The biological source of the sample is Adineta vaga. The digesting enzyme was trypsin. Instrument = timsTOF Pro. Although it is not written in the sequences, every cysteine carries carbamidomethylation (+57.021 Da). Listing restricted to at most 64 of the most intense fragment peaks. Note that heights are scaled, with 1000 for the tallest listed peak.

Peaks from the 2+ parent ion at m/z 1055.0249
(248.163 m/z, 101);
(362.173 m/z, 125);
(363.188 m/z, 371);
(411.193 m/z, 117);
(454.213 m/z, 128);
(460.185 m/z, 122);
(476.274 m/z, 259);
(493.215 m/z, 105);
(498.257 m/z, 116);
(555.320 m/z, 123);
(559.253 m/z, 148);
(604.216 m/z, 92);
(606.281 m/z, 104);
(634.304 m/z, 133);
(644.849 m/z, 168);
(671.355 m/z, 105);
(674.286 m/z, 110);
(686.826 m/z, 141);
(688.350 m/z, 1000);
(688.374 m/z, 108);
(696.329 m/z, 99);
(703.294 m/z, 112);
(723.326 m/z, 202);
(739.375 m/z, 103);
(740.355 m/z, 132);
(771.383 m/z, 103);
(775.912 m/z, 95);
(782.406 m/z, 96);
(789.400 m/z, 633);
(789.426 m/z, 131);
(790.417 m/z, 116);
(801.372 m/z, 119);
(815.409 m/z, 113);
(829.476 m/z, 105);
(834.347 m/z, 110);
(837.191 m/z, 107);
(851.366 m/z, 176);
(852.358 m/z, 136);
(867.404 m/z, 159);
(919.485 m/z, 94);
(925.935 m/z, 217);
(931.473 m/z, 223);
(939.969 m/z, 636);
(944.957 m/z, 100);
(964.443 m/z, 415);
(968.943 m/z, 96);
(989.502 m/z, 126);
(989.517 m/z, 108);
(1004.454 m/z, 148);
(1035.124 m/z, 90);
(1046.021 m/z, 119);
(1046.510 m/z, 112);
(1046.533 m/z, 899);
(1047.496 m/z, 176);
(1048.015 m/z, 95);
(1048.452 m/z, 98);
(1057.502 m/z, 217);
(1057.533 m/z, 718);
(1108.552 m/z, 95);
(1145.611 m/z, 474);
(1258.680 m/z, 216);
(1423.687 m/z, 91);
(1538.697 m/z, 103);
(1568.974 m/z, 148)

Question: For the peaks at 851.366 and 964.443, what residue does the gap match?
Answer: The step is 113.077; leucine or isoleucine (L/I) has residue mass 113.084 and matches it.

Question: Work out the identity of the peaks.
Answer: {"248.16": "y(2)", "363.19": "y(3)", "476.27": "y(4)", "559.25": "b(5)", "688.35": "y(6)", "771.38": "y(7)-H2O", "775.91": "y(13)++", "789.40": "y(7)", "834.35": "b(7)-NH3", "851.37": "b(7)", "931.47": "y(16)-NH3++", "939.97": "y(16)++", "964.44": "b(8)", "989.50": "y(17)++", "1046.02": "p-H2O++", "1046.51": "p-NH3++", "1046.53": "y(9)", "1145.61": "y(10)", "1258.68": "y(11)"}

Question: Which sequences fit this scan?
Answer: MVQEAYELVEKTPDLDTK [0.99]

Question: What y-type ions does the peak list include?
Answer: y2, y3, y4, y6, y7, y9, y10, y11, y13, y16 and y17.

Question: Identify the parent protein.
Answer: PCI domain-containing protein (EDS130_LOCUS29109, A0A815BVX2, Adineta ricciae), residues 99 to 116 (other genes whose proteins hold it: 14).

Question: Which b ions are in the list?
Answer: b5, b7 and b8.

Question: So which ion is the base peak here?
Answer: m/z 688.350 is identified as y(6), representing the last 6 residues (PDLDTK), charge 1+.